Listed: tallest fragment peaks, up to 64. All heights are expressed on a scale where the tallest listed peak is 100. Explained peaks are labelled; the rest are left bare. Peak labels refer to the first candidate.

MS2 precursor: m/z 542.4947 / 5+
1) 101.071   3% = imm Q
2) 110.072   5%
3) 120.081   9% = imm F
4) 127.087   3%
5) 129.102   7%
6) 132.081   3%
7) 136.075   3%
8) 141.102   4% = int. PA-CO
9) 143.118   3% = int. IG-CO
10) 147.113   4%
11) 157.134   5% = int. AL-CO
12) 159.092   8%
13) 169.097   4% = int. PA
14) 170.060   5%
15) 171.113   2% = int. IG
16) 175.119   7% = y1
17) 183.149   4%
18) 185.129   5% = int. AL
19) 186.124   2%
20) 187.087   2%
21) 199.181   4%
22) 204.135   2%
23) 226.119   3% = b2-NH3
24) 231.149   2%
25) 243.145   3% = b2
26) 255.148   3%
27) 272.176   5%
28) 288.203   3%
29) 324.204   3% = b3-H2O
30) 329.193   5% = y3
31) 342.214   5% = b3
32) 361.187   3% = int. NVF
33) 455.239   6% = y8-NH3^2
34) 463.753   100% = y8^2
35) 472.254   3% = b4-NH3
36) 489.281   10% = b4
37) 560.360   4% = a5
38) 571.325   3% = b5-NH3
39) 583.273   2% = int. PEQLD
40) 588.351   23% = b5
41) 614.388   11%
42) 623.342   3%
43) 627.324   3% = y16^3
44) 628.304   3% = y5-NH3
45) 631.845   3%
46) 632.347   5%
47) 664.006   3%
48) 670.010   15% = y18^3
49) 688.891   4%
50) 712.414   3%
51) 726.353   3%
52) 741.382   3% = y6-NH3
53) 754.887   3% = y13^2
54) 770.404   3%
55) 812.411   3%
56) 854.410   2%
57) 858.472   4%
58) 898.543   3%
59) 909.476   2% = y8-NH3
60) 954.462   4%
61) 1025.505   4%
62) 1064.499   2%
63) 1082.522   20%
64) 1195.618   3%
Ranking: {"KNVFVIGATNRPEQLDPALC[Carbamidomethyl]RPGR": "fairly confident, 90%"}
Molecular formula: C117H194N38O34S
Error: +1.1 ppm
Matched intensity: 63%
Backbone bonds with an ion: 10 of 23
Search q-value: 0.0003
Source protein: Cell division control protein Cdc48 (NCU00018, U9W4Q2)
Residues: 636-659
Protein's organism: Neurospora crassa
Neutral mass: 2707.437 Da
Residues the ladder does not order: K1-N2, G7-A8, T9-R11, P12-D16, P17-R21, P22-G23

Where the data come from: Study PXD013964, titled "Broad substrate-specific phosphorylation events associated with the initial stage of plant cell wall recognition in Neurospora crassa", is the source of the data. Biological source: Neurospora crassa. Sample conditions: strain: FGSC 2489; genotype: wild type; medium: Vogel's salts, pre-grown on 2% sucrose; treatment: glucomannodextrins; dose: 2 mM; time: 2 minute. Proteolysis was carried out with trypsin. Data were collected on Q Exactive.